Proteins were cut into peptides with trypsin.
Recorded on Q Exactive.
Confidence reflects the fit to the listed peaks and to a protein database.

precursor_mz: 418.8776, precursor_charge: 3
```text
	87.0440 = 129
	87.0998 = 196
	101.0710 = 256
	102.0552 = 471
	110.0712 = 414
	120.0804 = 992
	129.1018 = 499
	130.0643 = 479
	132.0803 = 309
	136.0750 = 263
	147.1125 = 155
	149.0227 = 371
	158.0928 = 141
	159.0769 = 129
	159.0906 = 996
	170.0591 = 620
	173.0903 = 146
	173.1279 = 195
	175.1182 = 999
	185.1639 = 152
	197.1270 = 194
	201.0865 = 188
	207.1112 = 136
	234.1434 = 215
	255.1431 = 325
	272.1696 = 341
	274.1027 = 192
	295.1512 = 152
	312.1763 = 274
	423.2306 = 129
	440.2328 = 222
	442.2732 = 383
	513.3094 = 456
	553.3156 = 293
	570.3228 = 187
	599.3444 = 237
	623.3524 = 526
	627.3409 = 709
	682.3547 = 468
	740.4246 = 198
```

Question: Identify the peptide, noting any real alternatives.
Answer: WSDALEIQHR
Match probability: 0.99

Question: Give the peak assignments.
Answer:
101.0710 imm. Q
102.0552 imm. E
110.0712 imm. H
158.0928 y1-NH3
159.0906 imm. W
175.1182 y1
274.1027 internal SDA
295.1512 y2-NH3
312.1763 y2
440.2328 y3
553.3156 y4
682.3547 y5
Another precursor seems to contribute: IVREEIAGIPR [z=3] - y2 272.1696, y4 442.2732, y5 513.3094, b5 627.3409, b6 740.4246